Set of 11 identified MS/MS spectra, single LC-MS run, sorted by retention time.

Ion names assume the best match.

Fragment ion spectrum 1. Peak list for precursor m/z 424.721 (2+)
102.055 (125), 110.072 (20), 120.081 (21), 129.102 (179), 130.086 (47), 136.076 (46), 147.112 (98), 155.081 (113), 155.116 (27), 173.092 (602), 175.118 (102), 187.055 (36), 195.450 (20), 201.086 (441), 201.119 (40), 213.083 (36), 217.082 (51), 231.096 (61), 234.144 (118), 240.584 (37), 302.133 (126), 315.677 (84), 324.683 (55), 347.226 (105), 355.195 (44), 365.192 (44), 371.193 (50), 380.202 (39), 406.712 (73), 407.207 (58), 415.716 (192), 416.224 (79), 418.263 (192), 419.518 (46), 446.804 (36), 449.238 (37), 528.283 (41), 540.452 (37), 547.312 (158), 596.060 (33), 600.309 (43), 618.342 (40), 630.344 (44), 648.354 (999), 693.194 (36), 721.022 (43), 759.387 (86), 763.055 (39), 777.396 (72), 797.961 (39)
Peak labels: immonium E at 102.055, y1-H2O at 129.102, y1-NH3 at 130.086, y1 at 147.112, a2 at 173.092, b2 at 201.086, y4-NH3++ at 201.119, int(ET) at 231.096, y2 at 234.144, b3 at 302.133, y6-H2O++ at 315.677, y6++ at 324.683, y3 at 347.226, y7-H2O++ at 380.202, precursor-H2O++ at 415.716, y4 at 418.263, y5 at 547.312, y6-H2O at 630.344, y6 at 648.354, y7-H2O at 759.387, y7 at 777.396
Call: AETEALSK
Conf.: 0.99
Also possible: none close
Formula: C35H61N9O15; Theoretical neutral mass: 847.4287 Da; Observed mass: 847.427 Da; Order taken from the database: none

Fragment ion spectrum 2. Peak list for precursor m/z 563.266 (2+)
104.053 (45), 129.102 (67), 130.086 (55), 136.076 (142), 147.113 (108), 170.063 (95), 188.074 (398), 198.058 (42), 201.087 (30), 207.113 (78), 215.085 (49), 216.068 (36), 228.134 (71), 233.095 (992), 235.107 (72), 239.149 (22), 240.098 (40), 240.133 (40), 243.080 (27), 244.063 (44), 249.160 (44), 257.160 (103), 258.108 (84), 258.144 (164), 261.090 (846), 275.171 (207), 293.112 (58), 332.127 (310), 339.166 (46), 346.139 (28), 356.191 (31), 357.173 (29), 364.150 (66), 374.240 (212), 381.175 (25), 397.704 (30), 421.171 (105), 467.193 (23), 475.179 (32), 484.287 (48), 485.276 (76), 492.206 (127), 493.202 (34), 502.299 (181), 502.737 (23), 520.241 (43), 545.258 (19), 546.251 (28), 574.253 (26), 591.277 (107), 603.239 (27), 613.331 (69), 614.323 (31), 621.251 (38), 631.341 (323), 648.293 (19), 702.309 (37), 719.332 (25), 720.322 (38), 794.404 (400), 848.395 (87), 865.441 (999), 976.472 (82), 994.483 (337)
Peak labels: immonium M at 104.053, y1-H2O at 129.102, y1-NH3 at 130.086, immonium Y at 136.076, y1 at 147.113, int(EA) at 201.087, int(AY-CO) at 207.113, int(QV) at 228.134, a2 at 233.095, int(AY) at 235.107, int(EQ-H2O) at 240.098, b2-H2O at 243.080, y2-H2O at 257.160, int(EQ) at 258.108, y2-NH3 at 258.144, b2 at 261.090, y2 at 275.171, int(YE) at 293.112, b3 at 332.127, int(EAY-H2O) at 346.139, int(QVQ) at 356.191, int(EAY) at 364.150, y3 at 374.240, y6++ at 397.704, int(YEQ) at 421.171, y4-H2O at 484.287, y4-NH3 at 485.276, int(AYEQ) at 492.206, y4 at 502.299, int(YEQV) at 520.241, y5-H2O at 613.331, y5 at 631.341, y6 at 794.404, y7 at 865.441, y8-H2O at 976.472, y8 at 994.483
Call: MEAYEQVQK
Conf.: 0.99
Also possible: none close
Formula: C48H76N12O17S; Theoretical neutral mass: 1124.5172 Da; Observed mass: 1124.517 Da; Order taken from the database: none

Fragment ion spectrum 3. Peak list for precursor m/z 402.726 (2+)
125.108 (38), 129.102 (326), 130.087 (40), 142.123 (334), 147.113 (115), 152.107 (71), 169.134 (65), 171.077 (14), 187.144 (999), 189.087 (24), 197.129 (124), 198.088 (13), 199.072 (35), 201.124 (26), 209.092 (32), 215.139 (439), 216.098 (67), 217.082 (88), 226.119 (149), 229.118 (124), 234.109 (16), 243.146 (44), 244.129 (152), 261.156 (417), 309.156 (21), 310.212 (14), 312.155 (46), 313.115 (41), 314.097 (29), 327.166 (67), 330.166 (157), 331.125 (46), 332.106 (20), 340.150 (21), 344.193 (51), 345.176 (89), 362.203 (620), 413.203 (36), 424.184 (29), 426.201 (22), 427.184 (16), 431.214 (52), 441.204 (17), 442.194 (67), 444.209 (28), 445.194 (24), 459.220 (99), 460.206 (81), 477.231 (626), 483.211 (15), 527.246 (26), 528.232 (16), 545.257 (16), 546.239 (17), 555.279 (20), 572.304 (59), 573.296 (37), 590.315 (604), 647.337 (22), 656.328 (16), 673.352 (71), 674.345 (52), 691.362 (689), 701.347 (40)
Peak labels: y1-H2O at 129.102, y1-NH3 at 130.087, y1 at 147.113, a2 at 187.144, int(DT-CO) at 189.087, b2-H2O at 197.129, int(TN-H2O) at 198.088, int(DT-H2O) at 199.072, int(ID-CO) at 201.124, b2 at 215.139, int(TN) at 216.098, int(DT) at 217.082, int(ID) at 229.118, y2-H2O at 243.146, y2-NH3 at 244.129, y2 at 261.156, b3-H2O at 310.212, int(TID-H2O) at 312.155, int(DTN-H2O) at 313.115, int(TID) at 330.166, int(DTN) at 331.125, y3-H2O at 344.193, y3-NH3 at 345.176, y3 at 362.203, int(TIDT) at 431.214, int(IDTN) at 444.209, y4-H2O at 459.220, y4-NH3 at 460.206, y4 at 477.231, y5-H2O at 572.304, y5 at 590.315, y6-H2O at 673.352, y6 at 691.362
Call: ITIDTNK
Conf.: 0.99
Also possible: none close
Formula: C34H61N9O13; Theoretical neutral mass: 803.4389 Da; Observed mass: 803.437 Da; Order taken from the database: none

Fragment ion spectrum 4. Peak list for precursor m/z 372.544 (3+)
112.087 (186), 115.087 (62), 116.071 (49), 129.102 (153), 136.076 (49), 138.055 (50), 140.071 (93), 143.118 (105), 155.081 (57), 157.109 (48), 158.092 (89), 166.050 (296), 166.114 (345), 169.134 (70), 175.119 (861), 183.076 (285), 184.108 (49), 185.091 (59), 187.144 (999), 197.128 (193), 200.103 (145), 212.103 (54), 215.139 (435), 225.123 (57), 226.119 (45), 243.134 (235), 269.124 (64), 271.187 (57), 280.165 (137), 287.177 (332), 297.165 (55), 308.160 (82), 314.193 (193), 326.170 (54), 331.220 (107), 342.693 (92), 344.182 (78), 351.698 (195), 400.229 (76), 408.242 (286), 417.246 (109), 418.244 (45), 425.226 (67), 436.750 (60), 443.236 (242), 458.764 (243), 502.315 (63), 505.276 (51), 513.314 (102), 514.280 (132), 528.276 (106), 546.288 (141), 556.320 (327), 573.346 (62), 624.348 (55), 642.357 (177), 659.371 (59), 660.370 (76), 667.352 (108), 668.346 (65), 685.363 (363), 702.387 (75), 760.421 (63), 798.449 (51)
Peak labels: immonium R-NH3 at 112.087, y1-H2O at 157.109, y1-NH3 at 158.092, y2++ at 166.114, y1 at 175.119, b2-NH3 at 183.076, int(TL-CO) at 187.144, int(TL-H2O) at 197.128, b2 at 200.103, int(TL) at 215.139, int(LE-H2O) at 225.123, int(LE) at 243.134, y4++ at 287.177, y2-NH3 at 314.193, int(TLE-H2O) at 326.170, y2 at 331.220, y5-H2O++ at 342.693, int(TLE) at 344.182, y5++ at 351.698, y6++ at 408.242, y3-NH3 at 443.236, y7++ at 458.764, y8-NH3++ at 514.280, int(ELER) at 528.276, y4-NH3 at 556.320, y4 at 573.346, y5-NH3 at 685.363, y5 at 702.387, y6-NH3 at 798.449
Call: AQTLELERR
Conf.: 0.99
Also possible: none close
Formula: C46H82N16O16; Theoretical neutral mass: 1114.6095 Da; Observed mass: 1114.610 Da; Order taken from the database: A1-Q2, L6-E7

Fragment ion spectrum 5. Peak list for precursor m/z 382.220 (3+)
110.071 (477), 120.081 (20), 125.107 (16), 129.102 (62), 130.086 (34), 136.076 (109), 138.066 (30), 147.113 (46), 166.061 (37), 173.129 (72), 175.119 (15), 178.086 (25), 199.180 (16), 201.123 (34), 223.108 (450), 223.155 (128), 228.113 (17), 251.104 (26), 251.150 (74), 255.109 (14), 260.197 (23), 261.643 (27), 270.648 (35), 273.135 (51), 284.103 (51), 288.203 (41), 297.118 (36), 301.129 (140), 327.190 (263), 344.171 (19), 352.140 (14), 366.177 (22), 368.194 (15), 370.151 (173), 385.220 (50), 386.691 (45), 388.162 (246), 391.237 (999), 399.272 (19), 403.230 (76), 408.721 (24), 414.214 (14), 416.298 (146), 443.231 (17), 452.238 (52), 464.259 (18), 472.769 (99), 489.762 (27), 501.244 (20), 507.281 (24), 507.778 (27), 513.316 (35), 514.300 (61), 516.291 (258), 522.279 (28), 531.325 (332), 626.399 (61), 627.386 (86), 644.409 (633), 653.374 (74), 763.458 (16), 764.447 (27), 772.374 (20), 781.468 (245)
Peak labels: immonium H at 110.071, y1-H2O at 129.102, y1-NH3 at 130.086, immonium Y at 136.076, y1 at 147.113, a2 at 173.129, b2 at 201.123, int(SY-CO) at 223.108, int(HI-CO) at 223.155, int(SY) at 251.104, int(HI) at 251.150, y2 at 260.197, int(YH-CO) at 273.135, int(YH) at 301.129, int(HID) at 366.177, int(SYH-H2O) at 370.151, int(IDR) at 385.220, int(SYH) at 388.162, y6++ at 391.237, y3-NH3 at 399.272, int(YHI) at 414.214, y3 at 416.298, b7++ at 443.231, y7-NH3++ at 464.259, y7++ at 472.769, b4 at 501.244, y8-H2O++ at 507.281, y8-H2O++ isotope at 507.778, y4-H2O at 513.316, y4-NH3 at 514.300, int(HIDR) at 522.279, y4 at 531.325, y5-H2O at 626.399, y5-NH3 at 627.386, y5 at 644.409, y6-H2O at 763.458, y6-NH3 at 764.447, y6 at 781.468
Call: LSYHIDRLK
Conf.: 0.99
Also possible: none close
Formula: C52H85N15O14; Theoretical neutral mass: 1143.6400 Da; Observed mass: 1143.638 Da; Order taken from the database: L1-S2

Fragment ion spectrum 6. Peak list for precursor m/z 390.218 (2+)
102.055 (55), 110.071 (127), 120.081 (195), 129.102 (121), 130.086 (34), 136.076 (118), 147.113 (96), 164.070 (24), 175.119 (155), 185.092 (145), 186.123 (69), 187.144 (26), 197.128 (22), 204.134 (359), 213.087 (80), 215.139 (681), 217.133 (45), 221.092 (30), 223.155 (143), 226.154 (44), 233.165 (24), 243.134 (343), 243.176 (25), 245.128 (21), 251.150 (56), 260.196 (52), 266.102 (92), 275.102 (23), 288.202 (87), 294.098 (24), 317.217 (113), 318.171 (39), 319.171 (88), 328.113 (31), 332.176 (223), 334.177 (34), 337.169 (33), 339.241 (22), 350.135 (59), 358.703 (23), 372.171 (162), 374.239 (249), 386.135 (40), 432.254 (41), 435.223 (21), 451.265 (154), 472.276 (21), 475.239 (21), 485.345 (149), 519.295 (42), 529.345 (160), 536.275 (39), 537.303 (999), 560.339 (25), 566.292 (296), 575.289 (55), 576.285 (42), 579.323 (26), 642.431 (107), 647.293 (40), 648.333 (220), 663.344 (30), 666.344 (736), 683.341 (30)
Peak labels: immonium E at 102.055, y1-H2O at 129.102, y1-NH3 at 130.086, immonium Y at 136.076, y1 at 147.113, y2-H2O at 186.123, y2 at 204.134, a2 at 215.139, int(YG) at 221.092, b2 at 243.134, y3 at 317.217, int(YGL) at 334.177, int(EYG) at 350.135, y4 at 374.239, y5 at 537.303, y6-H2O at 648.333, y6 at 666.344
Call: IEYGLGK
Conf.: 0.99
Also possible: none close
Formula: C36H58N8O11; Theoretical neutral mass: 778.4225 Da; Observed mass: 778.421 Da; Order taken from the database: none

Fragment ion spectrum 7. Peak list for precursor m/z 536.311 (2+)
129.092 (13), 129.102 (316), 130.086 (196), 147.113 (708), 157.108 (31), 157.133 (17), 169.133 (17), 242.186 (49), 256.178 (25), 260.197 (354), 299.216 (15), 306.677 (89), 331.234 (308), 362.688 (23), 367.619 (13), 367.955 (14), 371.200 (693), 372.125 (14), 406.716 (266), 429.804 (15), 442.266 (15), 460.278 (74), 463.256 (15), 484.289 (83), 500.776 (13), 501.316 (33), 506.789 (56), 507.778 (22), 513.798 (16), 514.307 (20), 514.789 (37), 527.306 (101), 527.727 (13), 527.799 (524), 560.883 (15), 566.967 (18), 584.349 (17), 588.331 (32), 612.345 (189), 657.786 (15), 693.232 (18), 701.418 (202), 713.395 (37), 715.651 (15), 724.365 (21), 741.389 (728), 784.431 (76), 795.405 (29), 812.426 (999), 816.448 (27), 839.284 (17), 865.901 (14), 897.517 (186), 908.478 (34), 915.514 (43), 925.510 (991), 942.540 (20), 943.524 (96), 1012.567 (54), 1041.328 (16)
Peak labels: y1-H2O at 129.102, y1-NH3 at 130.086, y1 at 147.113, y2-H2O at 242.186, b2 at 256.178, y2 at 260.197, b5++ at 306.677, y3 at 331.234, b6-NH3++ at 362.688, b3 at 371.200, b7++ at 406.716, y4-H2O at 442.266, y4 at 460.278, b8++ at 463.256, b4 at 484.289, precursor-H2O++ at 527.306, precursor-NH3++ at 527.799, a5 at 584.349, y5 at 588.331, b5 at 612.345, y6 at 701.418, a6 at 713.395, b6-NH3 at 724.365, b6 at 741.389, a7 at 784.431, b7-NH3 at 795.405, b7 at 812.426, y7 at 816.448, a8 at 897.517, b8-NH3 at 908.478, y8 at 915.514, b8 at 925.510
Call: RVDIQEALK
Conf.: 0.99
Also possible: none close
Formula: C46H82N14O15; Theoretical neutral mass: 1070.6084 Da; Observed mass: 1070.607 Da; Order taken from the database: none

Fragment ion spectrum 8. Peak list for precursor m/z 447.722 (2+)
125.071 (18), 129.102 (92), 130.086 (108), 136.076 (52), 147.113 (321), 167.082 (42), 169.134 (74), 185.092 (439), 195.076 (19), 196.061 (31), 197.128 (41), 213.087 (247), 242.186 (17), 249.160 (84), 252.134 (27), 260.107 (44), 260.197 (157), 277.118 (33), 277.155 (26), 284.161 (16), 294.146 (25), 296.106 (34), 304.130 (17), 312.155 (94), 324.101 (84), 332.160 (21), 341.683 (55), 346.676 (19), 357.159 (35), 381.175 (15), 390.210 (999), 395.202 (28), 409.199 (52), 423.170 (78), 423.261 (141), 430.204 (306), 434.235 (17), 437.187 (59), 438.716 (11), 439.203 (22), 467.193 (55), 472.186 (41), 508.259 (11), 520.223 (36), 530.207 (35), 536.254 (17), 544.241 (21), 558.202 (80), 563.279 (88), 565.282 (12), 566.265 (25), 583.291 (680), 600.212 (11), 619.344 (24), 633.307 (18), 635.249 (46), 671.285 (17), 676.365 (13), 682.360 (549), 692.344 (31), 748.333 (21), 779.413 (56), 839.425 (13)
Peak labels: y1-H2O at 129.102, y1-NH3 at 130.086, immonium Y at 136.076, y1 at 147.113, int(PV-CO) at 169.134, a2 at 185.092, b2-H2O at 195.076, int(PV) at 197.128, b2 at 213.087, y2-H2O at 242.186, int(YL-CO) at 249.160, int(VC[Carbamidomethyl]) at 260.107, y2 at 260.197, int(YL) at 277.155, a3 at 284.161, b3-H2O at 294.146, int(C[Carbamidomethyl]Y-CO) at 296.106, b3 at 312.155, int(C[Carbamidomethyl]Y) at 324.101, y5++ at 341.683, int(PVC[Carbamidomethyl]) at 357.159, y6++ at 390.210, int(VC[Carbamidomethyl]Y) at 423.170, y3 at 423.261, int(C[Carbamidomethyl]YL) at 437.187, precursor-H2O++ at 438.716, b4 at 472.186, int(PVC[Carbamidomethyl]Y) at 520.223, int(VC[Carbamidomethyl]YL) at 536.254, y4-H2O at 565.282, y4-NH3 at 566.265, y4 at 583.291, int(PVC[Carbamidomethyl]YL) at 633.307, b5 at 635.249, y5 at 682.360, b6 at 748.333, y6 at 779.413
Call: DPVC[Carbamidomethyl]YLK
Conf.: 0.99
Also possible: none close
Formula: C40H63N9O12S; Theoretical neutral mass: 893.4317 Da; Observed mass: 893.429 Da; Order taken from the database: none

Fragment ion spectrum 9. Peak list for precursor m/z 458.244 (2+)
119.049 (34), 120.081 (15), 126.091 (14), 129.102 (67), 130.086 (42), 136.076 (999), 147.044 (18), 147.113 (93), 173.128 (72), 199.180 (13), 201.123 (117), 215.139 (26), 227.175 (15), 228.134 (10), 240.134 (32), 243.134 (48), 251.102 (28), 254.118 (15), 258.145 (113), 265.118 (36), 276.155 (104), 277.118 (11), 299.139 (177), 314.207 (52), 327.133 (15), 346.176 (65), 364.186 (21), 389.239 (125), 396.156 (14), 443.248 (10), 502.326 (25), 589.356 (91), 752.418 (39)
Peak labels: y1-H2O at 129.102, y1-NH3 at 130.086, immonium Y at 136.076, y1 at 147.113, int(SI-CO) at 173.128, int(IL-CO) at 199.180, int(SI) at 201.123, int(LE-CO) at 215.139, int(IL) at 227.175, int(LE) at 243.134, int(YS) at 251.102, y2-H2O at 258.145, y2 at 276.155, a2 at 299.139, int(SIL) at 314.207, b2 at 327.133, int(YSI-H2O) at 346.176, int(YSI) at 364.186, y3 at 389.239, b3-H2O at 396.156, int(SILE) at 443.248, y4 at 502.326, y5 at 589.356, y6 at 752.418
Call: YYSILEK
Conf.: 0.99
Also possible: none close
Formula: C44H66N8O13; Theoretical neutral mass: 914.4749 Da; Observed mass: 914.473 Da; Order taken from the database: none

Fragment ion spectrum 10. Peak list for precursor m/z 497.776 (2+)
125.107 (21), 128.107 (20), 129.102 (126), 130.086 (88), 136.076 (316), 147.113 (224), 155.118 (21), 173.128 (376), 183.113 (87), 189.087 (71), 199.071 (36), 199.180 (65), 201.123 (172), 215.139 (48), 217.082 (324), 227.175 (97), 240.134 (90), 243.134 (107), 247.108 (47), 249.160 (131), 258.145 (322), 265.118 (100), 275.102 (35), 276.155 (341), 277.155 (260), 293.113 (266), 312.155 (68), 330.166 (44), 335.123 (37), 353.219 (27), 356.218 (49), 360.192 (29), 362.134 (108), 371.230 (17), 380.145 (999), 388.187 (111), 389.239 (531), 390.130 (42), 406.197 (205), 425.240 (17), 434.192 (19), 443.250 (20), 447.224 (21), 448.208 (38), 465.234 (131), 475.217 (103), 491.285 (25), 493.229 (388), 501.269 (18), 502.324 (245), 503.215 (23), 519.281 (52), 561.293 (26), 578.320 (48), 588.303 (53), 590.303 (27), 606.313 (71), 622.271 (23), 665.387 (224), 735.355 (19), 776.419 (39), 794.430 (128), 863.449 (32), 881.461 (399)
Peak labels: y1-H2O at 129.102, y1-NH3 at 130.086, immonium Y at 136.076, y1 at 147.113, a2 at 173.128, b2-H2O at 183.113, int(SE-CO) at 189.087, int(SE-H2O) at 199.071, int(LL-CO) at 199.180, b2 at 201.123, int(LE-CO) at 215.139, int(SE) at 217.082, int(LL) at 227.175, int(LE) at 243.134, int(YL-CO) at 249.160, y2-H2O at 258.145, int(EY-CO) at 265.118, int(EY-H2O) at 275.102, y2 at 276.155, int(YL) at 277.155, int(EY) at 293.113, b3-H2O at 312.155, b3 at 330.166, int(LLE) at 356.218, int(SEY-H2O) at 362.134, y3-H2O at 371.230, int(SEY) at 380.145, int(EYL-H2O) at 388.187, y3 at 389.239, int(EYL) at 406.197, a4 at 465.234, b4-H2O at 475.217, b4 at 493.229, y4 at 502.324, int(EYLL) at 519.281, a5 at 578.320, b5-H2O at 588.303, b5 at 606.313, y5 at 665.387, y6-H2O at 776.419, y6 at 794.430, y7-H2O at 863.449, y7 at 881.461
Call: ISEYLLEK
Conf.: 0.99
Also possible: none close
Formula: C46H75N9O15; Theoretical neutral mass: 993.5383 Da; Observed mass: 993.537 Da; Order taken from the database: none

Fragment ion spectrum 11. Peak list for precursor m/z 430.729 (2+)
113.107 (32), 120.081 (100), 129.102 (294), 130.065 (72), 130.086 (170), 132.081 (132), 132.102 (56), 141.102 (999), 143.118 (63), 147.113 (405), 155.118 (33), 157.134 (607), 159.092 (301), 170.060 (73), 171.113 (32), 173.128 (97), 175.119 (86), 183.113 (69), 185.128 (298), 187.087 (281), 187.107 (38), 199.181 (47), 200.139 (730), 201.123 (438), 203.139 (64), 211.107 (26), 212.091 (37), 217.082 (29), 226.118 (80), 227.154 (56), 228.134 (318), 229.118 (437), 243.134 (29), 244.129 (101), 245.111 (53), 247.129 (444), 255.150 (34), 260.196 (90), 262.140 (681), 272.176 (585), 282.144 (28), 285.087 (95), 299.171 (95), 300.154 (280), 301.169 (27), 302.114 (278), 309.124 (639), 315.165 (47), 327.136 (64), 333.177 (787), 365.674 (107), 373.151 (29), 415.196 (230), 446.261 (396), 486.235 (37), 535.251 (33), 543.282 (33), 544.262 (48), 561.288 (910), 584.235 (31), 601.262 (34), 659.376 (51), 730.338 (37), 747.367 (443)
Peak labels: y1-H2O at 129.102, y1-NH3 at 130.086, y1 at 147.113, int(IA-CO) at 157.134, immonium W at 159.092, int(IA) at 185.128, int(DI-CO) at 201.123, int(DI) at 229.118, y2-H2O at 244.129, y2-NH3 at 245.111, y2 at 262.140, a2 at 272.176, int(DIA) at 300.154, int(WD) at 302.114, y3-H2O at 315.165, y3 at 333.177, y6-NH3++ at 365.674, b3 at 415.196, y4 at 446.261, int(WDIA) at 486.235, y5-H2O at 543.282, y5-NH3 at 544.262, y5 at 561.288, y6-NH3 at 730.338, y6 at 747.367
Call: LWDIADK
Conf.: 0.99
Also possible: none close
Formula: C40H61N9O12; Theoretical neutral mass: 859.4440 Da; Observed mass: 859.443 Da; Order taken from the database: none

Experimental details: Sample details: run type: standard. The fragmentation method was HCD. Sample: chemically synthesised peptides.